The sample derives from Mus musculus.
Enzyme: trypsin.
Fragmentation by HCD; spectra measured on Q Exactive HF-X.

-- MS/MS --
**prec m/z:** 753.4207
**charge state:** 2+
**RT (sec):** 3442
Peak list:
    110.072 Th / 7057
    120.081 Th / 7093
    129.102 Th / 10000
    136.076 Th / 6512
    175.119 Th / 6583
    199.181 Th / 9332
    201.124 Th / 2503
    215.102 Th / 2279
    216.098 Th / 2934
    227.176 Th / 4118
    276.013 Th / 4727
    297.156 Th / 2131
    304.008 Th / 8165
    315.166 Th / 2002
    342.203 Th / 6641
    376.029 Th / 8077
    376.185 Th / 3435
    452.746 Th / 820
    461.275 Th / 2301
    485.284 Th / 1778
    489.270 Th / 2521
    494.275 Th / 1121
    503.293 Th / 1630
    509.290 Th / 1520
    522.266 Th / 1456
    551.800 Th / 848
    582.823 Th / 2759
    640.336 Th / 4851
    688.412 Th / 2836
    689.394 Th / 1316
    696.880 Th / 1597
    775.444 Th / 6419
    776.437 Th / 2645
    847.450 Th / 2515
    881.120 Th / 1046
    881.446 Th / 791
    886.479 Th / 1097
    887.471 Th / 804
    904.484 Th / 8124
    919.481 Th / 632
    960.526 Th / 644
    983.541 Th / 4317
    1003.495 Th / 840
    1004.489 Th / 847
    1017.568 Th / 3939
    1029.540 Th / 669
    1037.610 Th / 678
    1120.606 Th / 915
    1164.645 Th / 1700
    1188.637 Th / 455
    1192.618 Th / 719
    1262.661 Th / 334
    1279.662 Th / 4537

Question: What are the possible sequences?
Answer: LIDFLESGKTNLR
P(correct): 99%

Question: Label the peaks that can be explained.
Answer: {"immonium F": 120.081, "y(1)": 175.119, "a(2)": 199.181, "internal-TN": 216.098, "b(2)": 227.176, "b(3)": 342.203, "internal-IDF": 376.185, "y(8)++": 452.746, "a(4)": 461.275, "y(4)-H2O": 485.284, "b(4)": 489.270, "y(4)": 503.293, "y(9)++": 509.290, "y(10)++": 582.823, "y(11)++": 640.336, "y(6)": 688.412, "y(12)++": 696.880, "y(7)": 775.444, "y(8)-H2O": 886.479, "y(8)": 904.484, "y(9)": 1017.568, "y(10)": 1164.645, "y(11)": 1279.662}

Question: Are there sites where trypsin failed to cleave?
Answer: 1 altogether: after K9.

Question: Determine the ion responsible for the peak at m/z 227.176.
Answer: The ion b(2) accounts for m/z 227.176: the first 2 residues (LI), charge 1+.

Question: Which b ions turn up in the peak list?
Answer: b2, b3 and b4.

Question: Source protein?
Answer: Probable ATP-dependent RNA helicase DDX17 (Ddx17, Q501J6), residues 226 to 238.